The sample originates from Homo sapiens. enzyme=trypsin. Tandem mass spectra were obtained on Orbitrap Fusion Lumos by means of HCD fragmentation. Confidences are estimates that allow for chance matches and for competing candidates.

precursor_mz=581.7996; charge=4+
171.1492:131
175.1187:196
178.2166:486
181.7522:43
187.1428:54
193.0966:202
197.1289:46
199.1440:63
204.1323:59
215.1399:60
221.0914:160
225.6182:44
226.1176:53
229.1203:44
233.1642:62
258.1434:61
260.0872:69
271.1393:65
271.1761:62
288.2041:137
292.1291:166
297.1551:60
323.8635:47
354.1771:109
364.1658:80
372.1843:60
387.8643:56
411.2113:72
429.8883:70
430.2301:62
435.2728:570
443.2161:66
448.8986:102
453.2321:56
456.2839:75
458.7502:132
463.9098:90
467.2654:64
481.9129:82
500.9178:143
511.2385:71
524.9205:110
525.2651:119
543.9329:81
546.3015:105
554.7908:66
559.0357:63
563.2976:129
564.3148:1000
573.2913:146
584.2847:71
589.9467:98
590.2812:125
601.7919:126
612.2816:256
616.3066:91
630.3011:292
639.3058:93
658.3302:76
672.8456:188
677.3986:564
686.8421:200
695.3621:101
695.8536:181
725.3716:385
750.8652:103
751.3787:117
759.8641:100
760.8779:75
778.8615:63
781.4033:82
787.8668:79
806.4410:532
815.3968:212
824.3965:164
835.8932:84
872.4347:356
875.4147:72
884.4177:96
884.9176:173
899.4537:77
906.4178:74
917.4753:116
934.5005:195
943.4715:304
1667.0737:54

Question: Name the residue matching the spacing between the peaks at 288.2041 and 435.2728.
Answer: A difference of 147.0687 is observed; it matches phenylalanine (F), residue mass 147.0684.

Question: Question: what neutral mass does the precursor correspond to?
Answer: M = (m/z − 1.00728) × 4 = 2323.169 Da.

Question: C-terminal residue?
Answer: R, that is, arginine.

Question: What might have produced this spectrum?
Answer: EK[+114.0429]IDFQHAHGLQELEFIR
Assignment confidence: very strong, 99%

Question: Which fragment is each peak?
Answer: {"y1": 175.1187, "y2": 288.2041, "y3": 435.2728, "y4": 564.3148, "y5": 677.3986, "y6": 806.4410, "y7": 934.5005, "b2": 372.1843, "b6": 875.4147, "b10^2": 639.3058, "b11^2": 695.8536, "b13^2": 824.3965, "y2-NH3": 271.1761, "y4-H2O": 546.3015, "y7-NH3": 917.4753, "y7-H2O^2": 458.7502, "b2-H2O": 354.1771, "b3-H2O": 467.2654, "b9-H2O^2": 601.7919, "b10-H2O^2": 630.3011, "b11-H2O^2": 686.8421, "b12-H2O^2": 750.8652, "b13-H2O^2": 815.3968, "b14-NH3^2": 872.4347, "ID internal": 229.1203}